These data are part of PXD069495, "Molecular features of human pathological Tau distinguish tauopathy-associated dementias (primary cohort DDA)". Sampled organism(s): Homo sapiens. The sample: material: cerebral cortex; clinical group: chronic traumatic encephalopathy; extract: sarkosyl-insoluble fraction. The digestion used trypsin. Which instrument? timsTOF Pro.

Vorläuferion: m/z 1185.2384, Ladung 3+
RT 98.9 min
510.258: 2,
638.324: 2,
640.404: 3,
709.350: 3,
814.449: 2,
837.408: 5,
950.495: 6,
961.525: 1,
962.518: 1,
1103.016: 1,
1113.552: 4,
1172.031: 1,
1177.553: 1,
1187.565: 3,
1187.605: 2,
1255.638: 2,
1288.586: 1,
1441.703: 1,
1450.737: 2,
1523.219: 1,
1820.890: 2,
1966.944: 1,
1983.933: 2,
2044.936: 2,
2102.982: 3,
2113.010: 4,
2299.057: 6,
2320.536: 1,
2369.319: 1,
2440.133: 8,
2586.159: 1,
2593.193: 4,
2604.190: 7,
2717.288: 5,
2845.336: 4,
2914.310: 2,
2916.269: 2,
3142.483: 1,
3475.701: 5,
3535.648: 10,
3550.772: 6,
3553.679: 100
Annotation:
y(4): 510.258
y(5) +Q: 638.324
y(6) +A: 709.350
y(7) +Q: 837.408
y(8) +I: 950.495
y(9) +Y: 1113.552
y(11) +AA: 1255.638
y(13) +DA: 1441.703
y(19): 2102.982
y(23): 2593.193
y(25) +C(+71.04)F: 2914.310
b(6): 640.404
b(7) +C(+71.04): 814.449
b(8) +F: 961.525
b(10) +PE: 1187.605
b(16): 1820.890
b(17) +Y: 1983.933
b(18) +E: 2113.010
b(20) +DA: 2299.057
b(23) +AAY: 2604.190
b(24) +I: 2717.288
b(25) +Q: 2845.336
y(23)-NH3(2+): 1288.586
b(17)-NH3: 1966.944
b(23)-H2O: 2586.159
prec: 3553.679
Peptide matches:
  KSPLTIC(+71.04)FPEYTGPNTYEDAAAYIQAQFESK, probability 99%
Formula: C161H237N37O52S; Error: +4.9 ppm; Share of listed intensity explained: 80%; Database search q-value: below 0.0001; Species: Homo sapiens